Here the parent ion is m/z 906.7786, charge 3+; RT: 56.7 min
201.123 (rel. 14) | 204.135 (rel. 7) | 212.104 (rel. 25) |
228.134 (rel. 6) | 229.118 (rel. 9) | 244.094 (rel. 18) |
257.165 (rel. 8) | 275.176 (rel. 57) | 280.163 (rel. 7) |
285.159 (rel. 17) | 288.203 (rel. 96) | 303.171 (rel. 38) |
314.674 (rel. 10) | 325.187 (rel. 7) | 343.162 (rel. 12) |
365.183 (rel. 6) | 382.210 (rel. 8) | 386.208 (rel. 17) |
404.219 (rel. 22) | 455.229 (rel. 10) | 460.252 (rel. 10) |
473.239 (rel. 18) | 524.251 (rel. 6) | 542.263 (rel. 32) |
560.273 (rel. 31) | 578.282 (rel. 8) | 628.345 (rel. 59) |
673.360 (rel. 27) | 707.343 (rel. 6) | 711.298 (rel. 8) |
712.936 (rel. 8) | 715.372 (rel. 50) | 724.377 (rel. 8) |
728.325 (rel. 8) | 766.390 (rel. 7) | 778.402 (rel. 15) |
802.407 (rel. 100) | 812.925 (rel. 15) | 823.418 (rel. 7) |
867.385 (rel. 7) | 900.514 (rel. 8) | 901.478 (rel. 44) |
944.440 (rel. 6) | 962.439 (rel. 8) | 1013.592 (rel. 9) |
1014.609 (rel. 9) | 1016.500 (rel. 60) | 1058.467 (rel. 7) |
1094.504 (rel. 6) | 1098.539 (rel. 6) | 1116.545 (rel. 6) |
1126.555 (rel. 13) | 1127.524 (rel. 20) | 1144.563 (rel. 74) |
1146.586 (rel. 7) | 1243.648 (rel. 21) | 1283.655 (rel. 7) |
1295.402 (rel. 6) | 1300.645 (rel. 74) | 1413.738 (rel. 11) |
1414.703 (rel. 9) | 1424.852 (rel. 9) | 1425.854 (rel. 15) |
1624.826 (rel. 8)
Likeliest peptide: (+42.01)-LFTSSLSSDNPNLGVQDVSSPAGDIR
Confidence: high
Lower-ranked matches: none
Mods: acetylation on the N-terminus; Theoretical neutral mass: 2717.3144 Da; Precursor mass error: -0.2 ppm; Cleavages seen: 16 of 25; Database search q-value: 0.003; From protein: DUF410 domain-containing protein (FUG_LOCUS122042, A0A2H3HJF5); Species: Gibberella zeae; Observed mass: 2717.314 Da; Residues the ladder does not order: L1-F2, L6-S7, S8-N10, P11-N12, P21-A22, G23-D24, I25-R26
Labelled peaks: 201.123 (int SL); 212.104 (int NP); 228.134 (int NL); 229.118 (int DI); 244.094 (int QD); 275.176 (a2); 285.159 (b2-18); 288.203 (y2); 303.171 (b2); 314.674 (y6^2+); 325.187 (int PNL); 343.162 (int VQD); 382.210 (int PNLG); 386.208 (b3-18); 404.219 (b3); 460.252 (y4); 473.239 (b4-18); 560.273 (b5-18); 578.282 (b5); 628.345 (y6); 673.360 (b6-18); 715.372 (y7); 778.402 (b7); 802.407 (y8); 812.925 (y16^2+); 901.478 (y9); 962.439 (b9-18); 1016.500 (y10); 1094.504 (b10); 1126.555 (y11-18); 1127.524 (y11-17); 1144.563 (y11); 1243.648 (y12); 1300.645 (y13); 1413.738 (y14); 1624.826 (y16)

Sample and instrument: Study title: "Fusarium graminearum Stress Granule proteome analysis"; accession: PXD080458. The specimen is from Fusarium graminearum. Stress granule-enriched fraction separated by SDS-PAGE; bands excised and trypsin digested; EASY-nLC-1000 with PepMap C18, 90 min gradient; Q Exactive, positive mode, data-dependent top-10 HCD. Experimental condition: extract: stress granule-enriched fraction. Protein digestion was performed with trypsin. The mass spectrometer was Q Exactive.